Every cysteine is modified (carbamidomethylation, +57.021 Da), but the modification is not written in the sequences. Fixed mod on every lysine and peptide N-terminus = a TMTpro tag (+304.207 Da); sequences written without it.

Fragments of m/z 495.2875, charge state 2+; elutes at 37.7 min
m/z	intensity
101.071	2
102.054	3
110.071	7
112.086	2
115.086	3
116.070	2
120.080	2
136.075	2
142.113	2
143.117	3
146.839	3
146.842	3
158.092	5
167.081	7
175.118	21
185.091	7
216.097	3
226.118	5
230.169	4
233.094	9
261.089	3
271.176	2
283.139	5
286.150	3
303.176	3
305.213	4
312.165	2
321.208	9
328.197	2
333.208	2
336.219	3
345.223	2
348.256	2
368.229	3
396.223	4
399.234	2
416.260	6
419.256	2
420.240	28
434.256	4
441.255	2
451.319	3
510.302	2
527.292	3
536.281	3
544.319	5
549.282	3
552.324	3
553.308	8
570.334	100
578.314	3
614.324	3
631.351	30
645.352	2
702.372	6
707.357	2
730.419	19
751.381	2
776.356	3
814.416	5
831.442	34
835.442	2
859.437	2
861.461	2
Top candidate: DGPAGLR (good, 90%)
Modified residues: only the fixed ones
Chemical formula: C36[13C]7H73N11[15N]2O13
Mass error: -2.2 ppm
Share of listed intensity explained: 46%
Labelled peaks: imm(R-NH3) = 112.086, y1-NH3 = 158.092, y1 = 175.118, internal GPA = 226.118, y2-NH3 = 271.176, internal GPAG = 283.139, tag ion = 305.213, y3-NH3 = 328.197, y3 = 345.223, y4-NH3 = 399.234, y4 = 416.260, b1 = 420.240, y6-NH3 = 553.308, y6 = 570.334, b4 = 645.352, b5 = 702.372

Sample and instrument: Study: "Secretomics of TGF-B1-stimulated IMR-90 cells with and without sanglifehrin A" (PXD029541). The sample under study is from Homo sapiens. The study asks whether the natural product sanglifehrin A, which targets the collagen chaperone cyclophilin B, reduces collagen secretion by activated myofibroblasts. The secreted proteins of TGF-beta1-stimulated IMR-90 lung fibroblasts, with and without sanglifehrin A, were profiled by TMT-labelled quantitative proteomics. Each run holds a fraction of one multiplexed pool. Sample conditions: strain: IMR-90; material: lung fibroblast culture supernatant (secretome); method: TMT multiplexed, Orbitrap Fusion Lumos; extract: tryptic peptides. Enzyme: trypsin.